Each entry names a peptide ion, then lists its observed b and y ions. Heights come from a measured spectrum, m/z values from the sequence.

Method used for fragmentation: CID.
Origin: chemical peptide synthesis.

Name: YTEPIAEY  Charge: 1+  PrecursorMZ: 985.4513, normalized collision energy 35
mass: 382.16 | height: 0.02 | annotation: y3
mass: 394.16 | height: 0.02 | annotation: b3
mass: 491.21 | height: 0.02 | annotation: b4
mass: 592.30 | height: 1.00 | annotation: y5
mass: 604.30 | height: 0.12 | annotation: b5
mass: 675.33 | height: 0.35 | annotation: b6
mass: 721.34 | height: 0.13 | annotation: y6
mass: 804.38 | height: 0.93 | annotation: b7
mass: 822.39 | height: 0.01 | annotation: y7

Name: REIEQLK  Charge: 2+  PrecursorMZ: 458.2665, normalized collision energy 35
mass: 147.11 | height: 0.29 | annotation: y1
mass: 259.15 | height: 0.01 | annotation: y4++
mass: 260.20 | height: 0.18 | annotation: y2
mass: 264.64 | height: 0.03 | annotation: b4++
mass: 286.15 | height: 0.05 | annotation: b2
mass: 328.67 | height: 0.06 | annotation: b5++
mass: 380.22 | height: 0.05 | annotation: y6++
mass: 385.21 | height: 0.02 | annotation: b6++
mass: 388.26 | height: 0.15 | annotation: y3
mass: 399.24 | height: 0.16 | annotation: b3
mass: 517.30 | height: 0.04 | annotation: y4
mass: 528.28 | height: 0.59 | annotation: b4
mass: 630.38 | height: 0.07 | annotation: y5
mass: 656.34 | height: 0.90 | annotation: b5
mass: 759.42 | height: 0.06 | annotation: y6
mass: 769.42 | height: 1.00 | annotation: b6

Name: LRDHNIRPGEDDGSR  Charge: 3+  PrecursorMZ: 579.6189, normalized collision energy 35
mass: 175.12 | height: 0.02 | annotation: y1
mass: 270.19 | height: 0.04 | annotation: b2
mass: 319.17 | height: 0.50 | annotation: y3
mass: 368.15 | height: 0.01 | annotation: y7++
mass: 375.21 | height: 0.02 | annotation: b6++
mass: 385.22 | height: 0.28 | annotation: b3
mass: 416.68 | height: 0.04 | annotation: y8++
mass: 434.20 | height: 0.25 | annotation: y4
mass: 453.26 | height: 0.16 | annotation: b7++
mass: 494.73 | height: 0.02 | annotation: y9++
mass: 522.28 | height: 0.04 | annotation: b4
mass: 530.29 | height: 0.02 | annotation: b9++
mass: 549.23 | height: 0.06 | annotation: y5
mass: 551.27 | height: 0.07 | annotation: y10++
mass: 594.82 | height: 0.08 | annotation: b10++
mass: 608.29 | height: 0.04 | annotation: y11++
mass: 636.32 | height: 0.05 | annotation: b5
mass: 652.33 | height: 0.38 | annotation: b11++
mass: 676.82 | height: 0.67 | annotation: y12++
mass: 678.27 | height: 0.09 | annotation: y6
mass: 709.84 | height: 1.00 | annotation: b12++
mass: 734.33 | height: 0.21 | annotation: y13++
mass: 735.29 | height: 0.05 | annotation: y7
mass: 738.35 | height: 0.05 | annotation: b13++
mass: 749.41 | height: 0.03 | annotation: b6
mass: 781.87 | height: 0.08 | annotation: b14++
mass: 832.34 | height: 0.20 | annotation: y8

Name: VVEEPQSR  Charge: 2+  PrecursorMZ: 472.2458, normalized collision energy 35
mass: 175.12 | height: 0.02 | annotation: y1
mass: 199.14 | height: 0.33 | annotation: b2
mass: 244.13 | height: 0.05 | annotation: y4++
mass: 262.15 | height: 0.03 | annotation: y2
mass: 328.19 | height: 0.08 | annotation: b3
mass: 373.18 | height: 0.10 | annotation: y6++
mass: 390.21 | height: 0.02 | annotation: y3
mass: 422.71 | height: 0.06 | annotation: y7++
mass: 457.23 | height: 0.23 | annotation: b4
mass: 487.26 | height: 0.34 | annotation: y4
mass: 616.30 | height: 0.21 | annotation: y5
mass: 682.34 | height: 0.01 | annotation: b6
mass: 745.35 | height: 1.00 | annotation: y6
mass: 844.42 | height: 0.02 | annotation: y7

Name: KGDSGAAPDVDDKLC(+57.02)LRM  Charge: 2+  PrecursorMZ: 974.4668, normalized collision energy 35
mass: 400.18 | height: 0.01 | annotation: b9++
mass: 516.24 | height: 0.02 | annotation: b6
mass: 575.29 | height: 0.02 | annotation: y9++
mass: 579.27 | height: 0.02 | annotation: y4
mass: 587.28 | height: 0.07 | annotation: b7
mass: 681.33 | height: 0.03 | annotation: y11++
mass: 684.33 | height: 0.01 | annotation: b8
mass: 692.36 | height: 0.03 | annotation: y5
mass: 716.85 | height: 0.01 | annotation: y12++
mass: 799.36 | height: 0.07 | annotation: b9
mass: 820.45 | height: 0.17 | annotation: y6
mass: 821.89 | height: 0.04 | annotation: b16++
mass: 824.40 | height: 0.08 | annotation: y15++
mass: 881.91 | height: 0.02 | annotation: y16++
mass: 898.43 | height: 0.02 | annotation: b10
mass: 899.94 | height: 0.05 | annotation: b17++
mass: 910.42 | height: 1.00 | annotation: y17++
mass: 935.48 | height: 0.12 | annotation: y7
mass: 1013.45 | height: 0.07 | annotation: b11
mass: 1050.51 | height: 0.04 | annotation: y8
mass: 1128.48 | height: 0.10 | annotation: b12
mass: 1149.58 | height: 0.11 | annotation: y9
mass: 1256.58 | height: 0.01 | annotation: b13
mass: 1264.60 | height: 0.01 | annotation: y10
mass: 1361.66 | height: 0.21 | annotation: y11
mass: 1432.69 | height: 0.04 | annotation: y12
mass: 1503.73 | height: 0.01 | annotation: y13
mass: 1647.78 | height: 0.02 | annotation: y15

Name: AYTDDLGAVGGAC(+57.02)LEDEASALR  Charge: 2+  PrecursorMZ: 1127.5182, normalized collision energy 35
mass: 359.24 | height: 0.01 | annotation: y3
mass: 446.27 | height: 0.05 | annotation: y4
mass: 517.31 | height: 0.04 | annotation: y5
mass: 566.21 | height: 0.02 | annotation: b5
mass: 646.35 | height: 0.05 | annotation: y6
mass: 679.29 | height: 0.03 | annotation: b6
mass: 736.31 | height: 0.03 | annotation: b7
mass: 761.38 | height: 0.11 | annotation: y7
mass: 807.35 | height: 0.13 | annotation: b8
mass: 844.92 | height: 0.03 | annotation: y17++
mass: 890.42 | height: 0.10 | annotation: y8
mass: 902.43 | height: 0.01 | annotation: y18++
mass: 906.42 | height: 0.23 | annotation: b9
mass: 959.94 | height: 0.01 | annotation: y19++
mass: 963.44 | height: 0.06 | annotation: b10
mass: 1003.51 | height: 0.09 | annotation: y9
mass: 1010.47 | height: 0.04 | annotation: y20++
mass: 1020.46 | height: 0.02 | annotation: b11
mass: 1091.50 | height: 0.08 | annotation: b12
mass: 1163.54 | height: 0.21 | annotation: y10
mass: 1234.57 | height: 0.09 | annotation: y11
mass: 1251.53 | height: 0.03 | annotation: b13
mass: 1291.59 | height: 0.21 | annotation: y12
mass: 1348.62 | height: 1.00 | annotation: y13
mass: 1364.62 | height: 0.03 | annotation: b14
mass: 1447.68 | height: 0.30 | annotation: y14
mass: 1493.66 | height: 0.04 | annotation: b15
mass: 1518.72 | height: 0.07 | annotation: y15
mass: 1575.74 | height: 0.17 | annotation: y16
mass: 1608.68 | height: 0.02 | annotation: b16
mass: 1688.83 | height: 0.03 | annotation: y17
mass: 1737.73 | height: 0.01 | annotation: b17
mass: 1808.76 | height: 0.02 | annotation: b18

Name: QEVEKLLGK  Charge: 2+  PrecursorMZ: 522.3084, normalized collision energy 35
mass: 204.13 | height: 0.40 | annotation: y2
mass: 258.11 | height: 0.40 | annotation: b2
mass: 317.22 | height: 0.20 | annotation: y3
mass: 430.30 | height: 0.40 | annotation: y4
mass: 449.26 | height: 0.40 | annotation: b8++
mass: 558.40 | height: 0.60 | annotation: y5
mass: 687.44 | height: 0.60 | annotation: y6
mass: 786.51 | height: 1.00 | annotation: y7
mass: 840.48 | height: 0.20 | annotation: b7

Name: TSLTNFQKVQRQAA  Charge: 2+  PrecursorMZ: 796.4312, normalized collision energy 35
mass: 289.15 | height: 0.02 | annotation: y3
mass: 302.17 | height: 0.01 | annotation: b3
mass: 400.74 | height: 0.02 | annotation: y7++
mass: 403.22 | height: 0.03 | annotation: b4
mass: 445.25 | height: 0.52 | annotation: y4
mass: 464.77 | height: 0.05 | annotation: y8++
mass: 510.28 | height: 0.03 | annotation: b9++
mass: 517.26 | height: 0.11 | annotation: b5
mass: 538.30 | height: 0.08 | annotation: y9++
mass: 573.31 | height: 0.87 | annotation: y5
mass: 574.31 | height: 0.29 | annotation: b10++
mass: 595.33 | height: 0.23 | annotation: y10++
mass: 645.85 | height: 0.05 | annotation: y11++
mass: 652.36 | height: 0.63 | annotation: b11++
mass: 664.33 | height: 0.15 | annotation: b6
mass: 672.38 | height: 1.00 | annotation: y6
mass: 702.39 | height: 0.11 | annotation: y12++
mass: 716.39 | height: 0.72 | annotation: b12++
mass: 745.91 | height: 0.11 | annotation: y13++
mass: 751.91 | height: 1.00 | annotation: b13++
mass: 800.47 | height: 0.13 | annotation: y7
mass: 920.48 | height: 0.14 | annotation: b8
mass: 928.53 | height: 0.60 | annotation: y8
mass: 1019.55 | height: 0.55 | annotation: b9
mass: 1075.60 | height: 0.54 | annotation: y9
mass: 1147.61 | height: 0.28 | annotation: b10
mass: 1189.64 | height: 0.43 | annotation: y10
mass: 1303.71 | height: 0.13 | annotation: b11

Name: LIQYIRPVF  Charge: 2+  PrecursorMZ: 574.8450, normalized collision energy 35
mass: 166.09 | height: 0.02 | annotation: y1
mass: 227.18 | height: 0.23 | annotation: b2
mass: 265.15 | height: 0.01 | annotation: y2
mass: 355.23 | height: 0.34 | annotation: b3
mass: 362.21 | height: 0.47 | annotation: y3
mass: 394.24 | height: 0.04 | annotation: b6++
mass: 442.77 | height: 0.06 | annotation: b7++
mass: 461.76 | height: 1.00 | annotation: y7++
mass: 492.31 | height: 0.26 | annotation: b8++
mass: 518.31 | height: 0.75 | annotation: y4
mass: 631.39 | height: 0.55 | annotation: y5
mass: 787.48 | height: 0.55 | annotation: b6
mass: 794.46 | height: 0.56 | annotation: y6
mass: 922.51 | height: 0.53 | annotation: y7
mass: 983.60 | height: 0.08 | annotation: b8

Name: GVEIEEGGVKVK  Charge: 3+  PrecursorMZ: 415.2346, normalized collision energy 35
mass: 157.10 | height: 0.09 | annotation: b2
mass: 286.14 | height: 0.02 | annotation: b3
mass: 294.20 | height: 0.01 | annotation: y6++
mass: 399.22 | height: 0.01 | annotation: b4
mass: 423.24 | height: 0.03 | annotation: y8++
mass: 479.78 | height: 0.12 | annotation: y9++
mass: 544.30 | height: 1.00 | annotation: y10++

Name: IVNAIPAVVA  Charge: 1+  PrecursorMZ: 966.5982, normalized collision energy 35
mass: 398.24 | height: 0.05 | annotation: b4
mass: 456.28 | height: 0.61 | annotation: y5
mass: 511.32 | height: 0.21 | annotation: b5
mass: 569.37 | height: 0.02 | annotation: y6
mass: 608.38 | height: 0.01 | annotation: b6
mass: 679.41 | height: 0.07 | annotation: b7
mass: 754.45 | height: 0.03 | annotation: y8
mass: 778.48 | height: 0.69 | annotation: b8
mass: 853.51 | height: 0.01 | annotation: y9
mass: 877.55 | height: 1.00 | annotation: b9

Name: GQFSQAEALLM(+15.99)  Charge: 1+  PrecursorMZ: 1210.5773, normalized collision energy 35
mass: 463.26 | height: 0.02 | annotation: y4
mass: 548.25 | height: 0.02 | annotation: b5
mass: 592.30 | height: 0.04 | annotation: y5
mass: 619.28 | height: 0.04 | annotation: b6
mass: 663.34 | height: 0.06 | annotation: y6
mass: 748.33 | height: 0.07 | annotation: b7
mass: 791.40 | height: 0.04 | annotation: y7
mass: 819.36 | height: 0.23 | annotation: b8
mass: 878.43 | height: 0.04 | annotation: y8
mass: 932.45 | height: 0.76 | annotation: b9
mass: 1025.50 | height: 0.03 | annotation: y9
mass: 1045.53 | height: 1.00 | annotation: b10

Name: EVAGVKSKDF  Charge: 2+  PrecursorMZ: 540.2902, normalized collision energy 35
mass: 166.09 | height: 0.08 | annotation: y1
mass: 229.12 | height: 0.21 | annotation: b2
mass: 281.11 | height: 0.24 | annotation: y2
mass: 300.16 | height: 0.02 | annotation: b3
mass: 312.67 | height: 0.02 | annotation: y5++
mass: 357.18 | height: 0.07 | annotation: b4
mass: 362.21 | height: 0.01 | annotation: y6++
mass: 390.72 | height: 0.11 | annotation: y7++
mass: 400.24 | height: 0.02 | annotation: b8++
mass: 409.21 | height: 0.07 | annotation: y3
mass: 426.23 | height: 1.00 | annotation: y8++
mass: 456.25 | height: 0.09 | annotation: b5
mass: 457.75 | height: 0.70 | annotation: b9++
mass: 475.77 | height: 0.26 | annotation: y9++
mass: 496.24 | height: 0.19 | annotation: y4
mass: 584.34 | height: 0.03 | annotation: b6
mass: 624.34 | height: 0.45 | annotation: y5
mass: 671.37 | height: 0.04 | annotation: b7
mass: 723.40 | height: 0.09 | annotation: y6
mass: 780.43 | height: 0.28 | annotation: y7
mass: 799.47 | height: 0.22 | annotation: b8
mass: 851.46 | height: 0.55 | annotation: y8
mass: 914.49 | height: 0.07 | annotation: b9